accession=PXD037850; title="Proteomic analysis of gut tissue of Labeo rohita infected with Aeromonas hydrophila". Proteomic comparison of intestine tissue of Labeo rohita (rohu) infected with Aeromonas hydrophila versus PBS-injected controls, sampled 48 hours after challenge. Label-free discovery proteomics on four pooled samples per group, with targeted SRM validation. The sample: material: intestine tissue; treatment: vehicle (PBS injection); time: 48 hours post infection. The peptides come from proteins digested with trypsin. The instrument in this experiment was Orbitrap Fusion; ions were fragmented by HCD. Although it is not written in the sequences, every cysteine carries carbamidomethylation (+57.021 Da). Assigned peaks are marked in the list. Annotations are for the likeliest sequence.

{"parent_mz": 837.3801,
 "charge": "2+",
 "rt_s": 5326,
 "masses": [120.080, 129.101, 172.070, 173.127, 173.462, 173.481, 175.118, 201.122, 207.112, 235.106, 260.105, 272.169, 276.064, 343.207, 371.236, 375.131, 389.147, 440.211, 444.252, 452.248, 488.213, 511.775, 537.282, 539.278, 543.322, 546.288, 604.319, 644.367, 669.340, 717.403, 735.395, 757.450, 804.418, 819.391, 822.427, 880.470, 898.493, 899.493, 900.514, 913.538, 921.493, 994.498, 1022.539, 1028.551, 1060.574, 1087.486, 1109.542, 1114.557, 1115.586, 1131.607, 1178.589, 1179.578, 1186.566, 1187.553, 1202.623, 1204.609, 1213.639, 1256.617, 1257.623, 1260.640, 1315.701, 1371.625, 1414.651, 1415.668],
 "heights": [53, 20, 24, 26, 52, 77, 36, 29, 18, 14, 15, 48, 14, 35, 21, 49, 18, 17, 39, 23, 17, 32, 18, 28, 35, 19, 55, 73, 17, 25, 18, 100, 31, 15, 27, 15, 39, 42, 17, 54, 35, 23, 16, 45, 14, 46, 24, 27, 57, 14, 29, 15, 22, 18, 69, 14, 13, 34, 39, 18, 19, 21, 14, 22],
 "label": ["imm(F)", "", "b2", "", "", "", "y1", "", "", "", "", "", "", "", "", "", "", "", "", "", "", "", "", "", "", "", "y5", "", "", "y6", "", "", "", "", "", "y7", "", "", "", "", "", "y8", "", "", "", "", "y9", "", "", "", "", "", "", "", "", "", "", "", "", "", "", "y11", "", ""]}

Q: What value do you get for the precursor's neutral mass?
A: 1672.746 Da [(m/z − 1.00728) × 2].

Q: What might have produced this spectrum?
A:
  GNMDFDNYIGCLVR: high, 90%
Another precursor seems to contribute: VPAGVDPVSVTSSLSSDGVLTVTAPR (3+), giving y2 272.169, y3 343.207, y4 444.252, b6 539.278, y5 543.322, y6 644.367, b8 735.395, y7 757.450, b9 822.427, y9 913.538, b10 921.493, b11 1022.539, y12 1202.623